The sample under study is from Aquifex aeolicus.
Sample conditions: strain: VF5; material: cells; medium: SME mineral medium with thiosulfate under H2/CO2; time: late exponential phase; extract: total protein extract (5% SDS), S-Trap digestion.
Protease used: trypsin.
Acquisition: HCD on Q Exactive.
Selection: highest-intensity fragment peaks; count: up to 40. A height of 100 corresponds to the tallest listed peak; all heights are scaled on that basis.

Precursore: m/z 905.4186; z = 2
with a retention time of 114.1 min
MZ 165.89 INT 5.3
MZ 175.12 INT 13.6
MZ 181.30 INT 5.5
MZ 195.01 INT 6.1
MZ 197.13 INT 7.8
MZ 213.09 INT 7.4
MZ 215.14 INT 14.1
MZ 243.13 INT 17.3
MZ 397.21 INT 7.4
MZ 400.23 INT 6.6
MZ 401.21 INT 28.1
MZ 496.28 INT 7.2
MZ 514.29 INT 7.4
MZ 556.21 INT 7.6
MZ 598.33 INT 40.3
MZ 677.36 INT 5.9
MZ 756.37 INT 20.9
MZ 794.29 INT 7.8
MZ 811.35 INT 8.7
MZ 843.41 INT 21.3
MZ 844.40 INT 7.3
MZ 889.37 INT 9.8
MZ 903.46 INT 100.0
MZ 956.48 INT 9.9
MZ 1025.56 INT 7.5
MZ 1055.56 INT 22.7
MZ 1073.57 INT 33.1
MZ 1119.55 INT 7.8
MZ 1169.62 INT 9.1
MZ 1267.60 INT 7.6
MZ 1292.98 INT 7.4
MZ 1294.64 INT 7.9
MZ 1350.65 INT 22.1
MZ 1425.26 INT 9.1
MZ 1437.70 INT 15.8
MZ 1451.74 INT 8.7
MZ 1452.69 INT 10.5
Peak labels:
- y1, 175.12
- internal GIPE, 397.21
- y3, 401.21
- y4-H2O, 496.28
- y4, 514.29
- b7-H2O, 556.21
- y5, 677.36
- b9, 794.29
- b10-H2O, 889.37
- y7, 903.46
- y9-H2O, 1055.56
- y9, 1073.57
- y12, 1350.65
- y13, 1437.70
Matches:
  GGEESGGYGIPEYLPER 0.99
Modifications: none
Formula: C79H116N20O29
Monoisotopic mass: 1808.8217 Da
Precursor mass error: +0.5 ppm
Matched intensity: 53%
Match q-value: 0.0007
From protein: Phosphoglucomutase/phosphomannomutase (pmu, O66791)
Position in protein: 362-378
Organism: Aquifex aeolicus
Peptide ends: one end was not made by the enzyme
Order taken from the database: G1-E4, G6-Y8, P11-E12, P15-E16